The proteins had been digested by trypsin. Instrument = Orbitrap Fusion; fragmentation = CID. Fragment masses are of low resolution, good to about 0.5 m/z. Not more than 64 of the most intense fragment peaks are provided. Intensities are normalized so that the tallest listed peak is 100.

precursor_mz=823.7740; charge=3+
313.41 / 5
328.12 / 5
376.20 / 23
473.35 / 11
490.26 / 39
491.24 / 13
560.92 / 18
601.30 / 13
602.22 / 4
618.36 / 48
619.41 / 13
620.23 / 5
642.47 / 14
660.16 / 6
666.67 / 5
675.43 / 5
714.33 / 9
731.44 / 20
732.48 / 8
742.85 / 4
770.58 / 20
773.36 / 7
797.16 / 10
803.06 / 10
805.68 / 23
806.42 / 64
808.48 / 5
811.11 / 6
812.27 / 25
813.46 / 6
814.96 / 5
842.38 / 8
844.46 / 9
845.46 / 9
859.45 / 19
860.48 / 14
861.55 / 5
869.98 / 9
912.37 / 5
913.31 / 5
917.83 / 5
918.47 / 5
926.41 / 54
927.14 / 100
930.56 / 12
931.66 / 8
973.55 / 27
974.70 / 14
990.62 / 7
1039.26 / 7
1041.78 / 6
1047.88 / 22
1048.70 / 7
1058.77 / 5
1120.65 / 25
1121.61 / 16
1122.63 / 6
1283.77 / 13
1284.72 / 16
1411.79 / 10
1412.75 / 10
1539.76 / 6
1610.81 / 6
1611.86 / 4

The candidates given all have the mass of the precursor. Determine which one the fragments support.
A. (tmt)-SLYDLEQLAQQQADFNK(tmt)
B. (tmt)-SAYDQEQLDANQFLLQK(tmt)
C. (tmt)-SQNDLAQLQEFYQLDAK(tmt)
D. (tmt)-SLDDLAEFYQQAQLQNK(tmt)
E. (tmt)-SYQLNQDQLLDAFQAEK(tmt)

D: (tmt)-SLDDLAEFYQQAQLQNK(tmt).

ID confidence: 0.99
Peak annotations: 926.41 -> b14++, 618.36 -> y3, 490.26 -> y2, 973.55 -> b7, 1120.65 -> b8, 376.20 -> y1, 1047.88 -> b16++, 731.44 -> y4, 770.58 -> b11++, 859.45 -> y5, 560.92 -> b8++, 1121.61 -> b8 M+1, 642.47 -> b9++, 974.70 -> b7 M+1, 619.41 -> y3 M+1, 491.24 -> y2 M+1, 601.30 -> y3-NH3, 1283.77 -> b9, 930.56 -> y6, 473.35 -> y2-NH3, 1412.75 -> b10 M+1, 1411.79 -> b10, 797.16 -> b12-H2O++, 714.33 -> y4-NH3, 869.98 -> b13++, 844.46 -> b6, 931.66 -> y6 M+1, 732.48 -> y4 M+1, 842.38 -> y5-NH3, 773.36 -> b5, 990.62 -> b15++, 1539.76 -> b11, 1610.81 -> b12, 660.16 -> b4, 1058.77 -> y7, 675.43 -> y9++, 602.22 -> y3-NH3 M+1, 1611.86 -> b12 M+1